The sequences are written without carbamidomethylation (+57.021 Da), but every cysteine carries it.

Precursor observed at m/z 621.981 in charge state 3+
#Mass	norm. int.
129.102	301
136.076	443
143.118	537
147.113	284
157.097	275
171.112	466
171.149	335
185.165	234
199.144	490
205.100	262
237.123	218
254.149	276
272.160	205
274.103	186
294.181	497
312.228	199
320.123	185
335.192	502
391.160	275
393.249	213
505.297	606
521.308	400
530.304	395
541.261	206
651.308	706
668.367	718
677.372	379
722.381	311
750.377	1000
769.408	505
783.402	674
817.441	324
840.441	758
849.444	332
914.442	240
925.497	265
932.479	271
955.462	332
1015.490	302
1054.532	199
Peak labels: y(1) +K (147.113) | y(2) +F (294.181) | y(3) +V (393.249) | y(5) +GA (521.308) | y(7) +DF (783.402) | y(8) +M (914.442) | y(9) +T (1015.490) | b(6) (651.308) | b(7) +V (750.377) | b(8) +V (849.444) | y(1)-H2O (129.102) | b(9)-H2O (932.479) | a(2) (185.165) | a(7) (722.381) | internal DFG (320.123) | internal DFGA (391.160)
Leading candidate: VIEHGDVVTMDFGAVFK
Posterior probability: 99%
Could also be: none
Elemental formula: C85H130N20O25S; Calculated mass: 1862.9237 Da; Bond coverage: 9 of 16; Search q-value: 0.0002; Observed mass: 1862.921 Da; Residues the ladder does not order: V1-D6, D11-F12, G13-A14

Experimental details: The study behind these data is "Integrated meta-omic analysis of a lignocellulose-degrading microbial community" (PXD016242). Sample details: organism: SEM1b microbial consortium (Ruminiclostridium thermocellum, Coprothermobacter proteolyticus, Methanothermobacter thermautotrophicus and others); material: cells from culture; medium: spruce cellulose medium; time: 18 h. Digestion protease: trypsin. Acquisition: HCD on Q Exactive.